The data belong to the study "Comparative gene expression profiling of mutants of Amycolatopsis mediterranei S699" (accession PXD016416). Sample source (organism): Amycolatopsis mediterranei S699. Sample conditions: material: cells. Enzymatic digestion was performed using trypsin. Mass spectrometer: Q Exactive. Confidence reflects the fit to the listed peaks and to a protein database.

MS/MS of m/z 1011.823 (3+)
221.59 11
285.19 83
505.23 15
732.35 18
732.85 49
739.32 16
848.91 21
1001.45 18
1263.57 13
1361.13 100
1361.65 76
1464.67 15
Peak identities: y24²⁺ 1361.13, y8 1001.45, y6 739.32, y4 505.23
Candidate peptides:
1) AAGIPVIDYDRPSLGGSAEYYVSFDNEK, probability 60%
Precursor neutral mass: 3032.447 Da